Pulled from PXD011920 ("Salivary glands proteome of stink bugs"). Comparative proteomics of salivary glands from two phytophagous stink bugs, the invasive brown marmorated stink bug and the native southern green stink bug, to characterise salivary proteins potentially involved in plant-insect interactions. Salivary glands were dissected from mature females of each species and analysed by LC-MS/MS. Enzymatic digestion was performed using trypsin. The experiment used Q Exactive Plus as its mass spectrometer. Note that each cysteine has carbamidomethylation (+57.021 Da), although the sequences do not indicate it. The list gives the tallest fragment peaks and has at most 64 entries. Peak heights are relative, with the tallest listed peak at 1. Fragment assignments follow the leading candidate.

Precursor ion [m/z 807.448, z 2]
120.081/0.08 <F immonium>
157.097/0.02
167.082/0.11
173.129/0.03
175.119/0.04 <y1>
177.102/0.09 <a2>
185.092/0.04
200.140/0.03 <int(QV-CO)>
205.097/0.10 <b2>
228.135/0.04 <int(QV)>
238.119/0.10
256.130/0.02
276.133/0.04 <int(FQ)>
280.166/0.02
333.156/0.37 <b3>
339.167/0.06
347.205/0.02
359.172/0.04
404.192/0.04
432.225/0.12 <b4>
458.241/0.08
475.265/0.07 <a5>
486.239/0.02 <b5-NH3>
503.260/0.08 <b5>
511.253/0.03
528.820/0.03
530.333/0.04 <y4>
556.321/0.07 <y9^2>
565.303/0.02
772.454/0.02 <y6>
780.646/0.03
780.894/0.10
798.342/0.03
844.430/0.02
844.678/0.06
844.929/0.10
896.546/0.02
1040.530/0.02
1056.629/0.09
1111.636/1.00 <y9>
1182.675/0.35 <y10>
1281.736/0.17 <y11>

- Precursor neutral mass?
  In daltons, 1612.881, from (m/z − 1.00728) × 2.

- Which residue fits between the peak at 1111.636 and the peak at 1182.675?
  With a residue mass of 71.037, alanine (A) matches the gap of 71.039.

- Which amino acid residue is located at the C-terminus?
  Arginine [R].

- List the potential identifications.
  GFQVAPLELEEILR
ID confidence: very high, 98%

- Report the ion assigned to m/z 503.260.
  m/z 503.260 corresponds to b5, i.e. the first 5 residues (GFQVA), charge 1+.

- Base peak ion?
  m/z 1111.636 is y9: the last 9 residues (PLELEEILR), charge 1+.

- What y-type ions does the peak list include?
  y1, y4, y6, y9, y10 and y11.

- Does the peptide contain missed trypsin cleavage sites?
  The peptide contains none.